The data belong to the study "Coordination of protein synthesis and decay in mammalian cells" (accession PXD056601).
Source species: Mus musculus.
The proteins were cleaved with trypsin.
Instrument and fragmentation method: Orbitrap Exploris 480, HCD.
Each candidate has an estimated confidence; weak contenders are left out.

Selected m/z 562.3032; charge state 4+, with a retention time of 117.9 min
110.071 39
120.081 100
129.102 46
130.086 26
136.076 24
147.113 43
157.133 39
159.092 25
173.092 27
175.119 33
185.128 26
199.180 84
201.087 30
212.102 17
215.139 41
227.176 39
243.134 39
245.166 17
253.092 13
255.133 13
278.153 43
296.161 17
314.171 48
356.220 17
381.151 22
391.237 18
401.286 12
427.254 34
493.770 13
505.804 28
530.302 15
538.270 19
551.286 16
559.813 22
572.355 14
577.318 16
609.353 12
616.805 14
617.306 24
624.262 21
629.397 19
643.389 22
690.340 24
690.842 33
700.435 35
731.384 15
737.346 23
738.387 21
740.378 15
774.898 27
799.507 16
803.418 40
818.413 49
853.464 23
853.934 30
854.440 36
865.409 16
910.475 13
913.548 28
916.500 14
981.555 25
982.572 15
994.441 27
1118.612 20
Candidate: ILEALASSEDVHKLYWLMK
Confidence in the match: confident, 99%
Mods: none | Elemental formula: C104H164N24O29S | Theoretical neutral mass: 2245.1817 Da | Explained intensity: 47% | Backbone bonds with an ion: 16 of 18 | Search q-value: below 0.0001 | Protein: Leucyl-cystinyl aminopeptidase (Lnpep, Q8C129) | Position in protein: 893-911 | Residues whose order the peaks leave open: E9-D10
Identified fragments: 110.07 H immonium, 129.10 y1-18, 130.09 y1-17, 136.08 Y immonium, 147.11 y1, 159.09 W immonium, 199.18 a2, 227.18 b2, 278.15 y2, 296.16 int LEA-18, 314.17 int LEA, 356.22 b3, 391.24 y3, 427.25 b4, 559.81 y8^2, 577.32 y4, 609.35 y9^2, 731.38 y11^2, 740.38 y5, 774.90 y12^2, 818.41 y13^2, 853.46 y6, 853.93 y14^2, 854.44 y14^2 isotope, 910.48 y15^2, 981.56 y7, 1118.61 y8
Looks chimeric with: LPNVALDLLR [z=2] - 175.12 y1, 401.29 y3, 629.40 y5, 700.44 y6, 799.51 y7, 913.55 y8